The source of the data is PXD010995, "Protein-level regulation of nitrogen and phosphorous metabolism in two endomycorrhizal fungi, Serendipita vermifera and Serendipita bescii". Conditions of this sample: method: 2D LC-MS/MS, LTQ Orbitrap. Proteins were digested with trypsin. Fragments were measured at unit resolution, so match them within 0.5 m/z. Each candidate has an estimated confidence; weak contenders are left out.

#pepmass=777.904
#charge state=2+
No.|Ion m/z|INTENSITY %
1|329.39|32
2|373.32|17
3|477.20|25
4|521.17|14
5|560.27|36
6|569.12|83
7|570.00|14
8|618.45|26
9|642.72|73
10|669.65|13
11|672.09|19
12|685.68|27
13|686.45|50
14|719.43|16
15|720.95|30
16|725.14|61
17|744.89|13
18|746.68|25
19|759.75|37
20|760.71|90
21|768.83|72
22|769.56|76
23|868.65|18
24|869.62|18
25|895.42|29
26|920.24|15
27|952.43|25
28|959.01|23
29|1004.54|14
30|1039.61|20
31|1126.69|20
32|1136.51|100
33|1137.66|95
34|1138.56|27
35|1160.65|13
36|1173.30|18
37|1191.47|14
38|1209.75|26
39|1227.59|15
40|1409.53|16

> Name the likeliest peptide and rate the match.
LASFPSGPTHQDAVK
Estimated confidence: 0.99

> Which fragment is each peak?
y9++	477.20
y5	560.27
y11++	569.12
y12++	642.72
parent-H2O++	768.83
y8	895.42
y9	952.43
y10	1039.61
y11	1136.51

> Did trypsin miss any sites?
No, none.